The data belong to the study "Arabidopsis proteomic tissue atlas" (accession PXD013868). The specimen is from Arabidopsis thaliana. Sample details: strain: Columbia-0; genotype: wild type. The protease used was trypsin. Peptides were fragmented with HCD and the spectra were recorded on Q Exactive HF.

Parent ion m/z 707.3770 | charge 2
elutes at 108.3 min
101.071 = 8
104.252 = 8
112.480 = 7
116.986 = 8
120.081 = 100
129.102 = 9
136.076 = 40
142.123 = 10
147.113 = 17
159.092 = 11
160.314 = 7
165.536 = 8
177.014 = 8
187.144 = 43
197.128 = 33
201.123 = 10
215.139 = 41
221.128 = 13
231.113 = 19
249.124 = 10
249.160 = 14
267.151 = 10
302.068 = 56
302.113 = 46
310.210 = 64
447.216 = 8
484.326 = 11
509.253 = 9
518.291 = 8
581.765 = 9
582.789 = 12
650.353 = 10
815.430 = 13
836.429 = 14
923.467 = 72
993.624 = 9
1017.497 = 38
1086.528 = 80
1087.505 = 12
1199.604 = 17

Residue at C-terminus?
Lysine (K)

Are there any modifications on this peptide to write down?
No, none to report.

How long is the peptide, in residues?
11 residues long.

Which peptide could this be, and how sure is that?
1) LTIYSWDQFLK | 0.99

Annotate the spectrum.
{"101.071": "imm(Q)", "120.081": "imm(F)", "129.102": "y_1-H2O", "136.076": "imm(Y)", "147.113": "y_1", "159.092": "imm(W)", "187.144": "a_2", "197.128": "b_2-H2O", "215.139": "b_2", "302.113": "internal-WD", "310.210": "b_3-H2O", "518.291": "y_4-NH3", "650.353": "y_5", "836.429": "y_6", "923.467": "y_7", "1086.528": "y_8", "1199.604": "y_9"}

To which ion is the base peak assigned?
The ion at m/z 120.081 is imm(F), corresponding to the immonium ion of phenylalanine.

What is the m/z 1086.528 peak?
What appears at m/z 1086.528 is y_8, namely the last 8 residues (YSWDQFLK), charge 1+.

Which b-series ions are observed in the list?
b2.

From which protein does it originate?
Long chain acyl-CoA synthetase 3 (LACS3, Q9C7W4), residues 198 to 208 (not unique: other genes encoding it, 3).